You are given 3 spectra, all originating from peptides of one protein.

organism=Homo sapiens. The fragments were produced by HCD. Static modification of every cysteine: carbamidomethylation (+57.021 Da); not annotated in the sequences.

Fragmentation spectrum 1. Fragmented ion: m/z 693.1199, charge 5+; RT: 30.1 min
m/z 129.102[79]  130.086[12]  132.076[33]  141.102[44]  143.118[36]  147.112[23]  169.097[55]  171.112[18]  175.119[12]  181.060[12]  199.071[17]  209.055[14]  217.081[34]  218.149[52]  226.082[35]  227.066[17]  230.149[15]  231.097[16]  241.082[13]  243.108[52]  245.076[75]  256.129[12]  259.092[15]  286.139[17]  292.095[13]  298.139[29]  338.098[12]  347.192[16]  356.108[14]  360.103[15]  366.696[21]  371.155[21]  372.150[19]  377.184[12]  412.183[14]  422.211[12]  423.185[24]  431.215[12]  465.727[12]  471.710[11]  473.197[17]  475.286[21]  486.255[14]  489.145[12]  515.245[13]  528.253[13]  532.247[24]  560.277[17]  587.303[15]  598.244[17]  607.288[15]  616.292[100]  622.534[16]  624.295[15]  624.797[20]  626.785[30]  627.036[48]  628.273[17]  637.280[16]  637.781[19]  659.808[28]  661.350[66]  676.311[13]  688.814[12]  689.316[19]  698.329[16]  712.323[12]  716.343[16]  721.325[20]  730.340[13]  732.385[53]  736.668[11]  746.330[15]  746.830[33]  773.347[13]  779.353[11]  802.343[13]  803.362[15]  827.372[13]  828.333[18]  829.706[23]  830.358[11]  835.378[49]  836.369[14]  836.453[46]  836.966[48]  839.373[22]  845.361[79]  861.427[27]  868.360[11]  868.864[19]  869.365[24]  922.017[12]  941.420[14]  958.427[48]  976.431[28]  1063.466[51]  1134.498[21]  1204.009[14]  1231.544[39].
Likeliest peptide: NQETKEDLPAENGETKTEESPASDEAGEKEAK
Assignment confidence: 99%
Peak annotations: y1-H2O at 129.10, y1-NH3 at 130.09, y1 at 147.11, y2 at 218.15, b2-NH3 at 226.08, b2 at 243.11, internal SPA at 256.13, internal PAE at 298.14, y3 at 347.19, y7++ at 366.70, internal PASD at 371.16, b3 at 372.15, internal PAEN at 412.18, y8-H2O++ at 422.21, b7++ at 423.19, y8++ at 431.22, b4 at 473.20, y4 at 475.29, internal KEDL at 486.26, b9++ at 528.25, y10++ at 532.25, y5-NH3 at 587.30, internal PAENGE at 598.24, y12-H2O++ at 607.29, y12++ at 616.29, y13++ at 659.81, y6 at 661.35, b12-H2O++ at 676.31, b6-H2O at 712.32, b6 at 730.34, y7 at 732.39, y22+++ at 779.35, b7-NH3 at 828.33, y24+++ at 835.38, y16++ at 839.37, b7 at 845.36, y8 at 861.43, b8-NH3 at 941.42

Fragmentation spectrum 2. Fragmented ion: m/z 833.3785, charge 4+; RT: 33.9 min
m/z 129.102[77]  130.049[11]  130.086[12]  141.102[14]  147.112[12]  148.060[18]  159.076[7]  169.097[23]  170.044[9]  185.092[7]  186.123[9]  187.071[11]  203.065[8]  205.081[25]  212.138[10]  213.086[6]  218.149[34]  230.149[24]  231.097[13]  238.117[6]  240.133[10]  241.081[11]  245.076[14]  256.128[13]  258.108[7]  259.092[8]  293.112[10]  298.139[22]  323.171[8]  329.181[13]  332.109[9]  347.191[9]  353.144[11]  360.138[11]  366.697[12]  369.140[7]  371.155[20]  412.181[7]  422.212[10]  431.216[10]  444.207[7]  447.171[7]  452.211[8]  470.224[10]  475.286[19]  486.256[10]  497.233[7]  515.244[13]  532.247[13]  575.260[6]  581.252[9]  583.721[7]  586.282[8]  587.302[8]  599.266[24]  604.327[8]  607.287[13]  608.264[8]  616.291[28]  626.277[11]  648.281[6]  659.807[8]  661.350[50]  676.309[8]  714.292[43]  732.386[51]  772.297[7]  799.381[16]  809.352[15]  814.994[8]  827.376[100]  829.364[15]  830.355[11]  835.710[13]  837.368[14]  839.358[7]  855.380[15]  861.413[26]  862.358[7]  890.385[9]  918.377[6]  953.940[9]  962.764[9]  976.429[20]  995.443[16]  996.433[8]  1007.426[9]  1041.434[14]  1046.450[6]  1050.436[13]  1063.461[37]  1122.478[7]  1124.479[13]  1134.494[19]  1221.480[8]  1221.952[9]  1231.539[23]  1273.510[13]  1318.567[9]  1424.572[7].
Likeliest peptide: (-17.03)-QETKEDLPAENGETKTEESPASDEAGEKEAK
Assignment confidence: 99%
Peak annotations: y1-H2O at 129.10, y1-NH3 at 130.09, internal PA-CO at 141.10, y1 at 147.11, internal AS at 159.08, internal PA at 169.10, internal SP at 185.09, internal GE at 187.07, internal SD at 203.07, internal TK-H2O at 212.14, a2 at 213.09, y2 at 218.15, internal TK at 230.15, internal ET at 231.10, internal SPA-H2O at 238.12, b2 at 241.08, internal ED at 245.08, internal SPA at 256.13, internal EAG at 258.11, internal EE at 259.09, internal PAE at 298.14, y3-H2O at 329.18, internal SDE at 332.11, y3 at 347.19, internal TEE at 360.14, y7++ at 366.70, internal PASD at 371.16, internal PAEN at 412.18, y8-H2O++ at 422.21, y8++ at 431.22, internal GEKE at 444.21, internal TEES at 447.17, b4-H2O at 452.21, b4 at 470.22, y4 at 475.29, internal KEDL at 486.26, y10++ at 532.25, b5-H2O at 581.25, y5-NH3 at 587.30, b5 at 599.27, y5 at 604.33, y12-H2O++ at 607.29, y12++ at 616.29, y13++ at 659.81, y6 at 661.35, b6 at 714.29, y7 at 732.39, a7 at 799.38, b7 at 827.38, y18++ at 953.94, b28+++ at 995.44

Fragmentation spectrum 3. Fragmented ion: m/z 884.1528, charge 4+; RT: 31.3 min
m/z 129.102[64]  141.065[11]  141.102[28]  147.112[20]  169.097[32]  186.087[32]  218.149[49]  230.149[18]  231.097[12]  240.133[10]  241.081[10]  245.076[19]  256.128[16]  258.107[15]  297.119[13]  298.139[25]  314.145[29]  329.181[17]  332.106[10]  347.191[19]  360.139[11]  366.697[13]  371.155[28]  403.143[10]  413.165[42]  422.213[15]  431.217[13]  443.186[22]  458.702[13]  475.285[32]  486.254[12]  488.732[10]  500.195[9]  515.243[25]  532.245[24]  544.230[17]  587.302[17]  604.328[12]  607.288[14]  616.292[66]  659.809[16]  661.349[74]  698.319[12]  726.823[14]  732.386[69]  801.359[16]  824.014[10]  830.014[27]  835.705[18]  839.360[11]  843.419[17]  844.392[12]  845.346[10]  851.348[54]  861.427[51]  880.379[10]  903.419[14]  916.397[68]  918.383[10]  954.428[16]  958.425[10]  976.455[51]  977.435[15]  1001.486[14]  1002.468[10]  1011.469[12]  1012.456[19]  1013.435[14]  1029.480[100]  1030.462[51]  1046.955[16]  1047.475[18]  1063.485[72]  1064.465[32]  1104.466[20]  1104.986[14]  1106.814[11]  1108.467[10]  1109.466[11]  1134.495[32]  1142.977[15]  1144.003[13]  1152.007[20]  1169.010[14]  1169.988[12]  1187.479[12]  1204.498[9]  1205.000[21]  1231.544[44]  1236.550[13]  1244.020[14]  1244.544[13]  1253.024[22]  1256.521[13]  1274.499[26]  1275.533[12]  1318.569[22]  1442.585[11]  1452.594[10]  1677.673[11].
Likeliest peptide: ANQETKEDLPAEN(+0.98)GETKTEESPASDEAGEKEAK
Assignment confidence: 99%
Peak annotations: y1-H2O at 129.10, internal PA-CO at 141.10, y1 at 147.11, internal PA at 169.10, b2 at 186.09, y2 at 218.15, internal TK at 230.15, internal ET at 231.10, internal ED at 245.08, internal SPA at 256.13, internal QE at 258.11, b3-NH3 at 297.12, internal PAE at 298.14, b3 at 314.15, y3-H2O at 329.18, internal SDE at 332.11, y3 at 347.19, internal TEE at 360.14, y7++ at 366.70, internal PASD at 371.16, internal N(+0.98)GET at 403.14, internal PAEN(+0.98) at 413.17, y8-H2O++ at 422.21, y8++ at 431.22, b4 at 443.19, b8++ at 458.70, y4 at 475.29, internal KEDL at 486.25, y9++ at 488.73, internal PASDE at 500.20, b9++ at 515.24, y10++ at 532.25, b5 at 544.23, y5-NH3 at 587.30, y5 at 604.33, y12-H2O++ at 607.29, y12++ at 616.29, y13++ at 659.81, y6 at 661.35, y20+++ at 698.32, y7 at 732.39, y24+++ at 835.71, y8-H2O at 843.42, y8 at 861.43, y17++ at 903.42, b8 at 916.40, y9 at 976.46, a9 at 1001.49, b9-H2O at 1011.47, b9-NH3 at 1012.46, b9 at 1029.48, y10 at 1063.49, b21++ at 1152.01, y22++ at 1169.01, y24-NH3++ at 1244.54

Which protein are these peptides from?
Non-histone chromosomal protein HMG-14 (HMGN1, P05114).

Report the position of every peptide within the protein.
ANQETKEDLPAENGETKTEESPASDEAGEKEAK (66-98), NQETKEDLPAENGETKTEESPASDEAGEKEAK (67-98), QETKEDLPAENGETKTEESPASDEAGEKEAK (68-98).

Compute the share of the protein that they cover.
33 of its 100 residues (33%).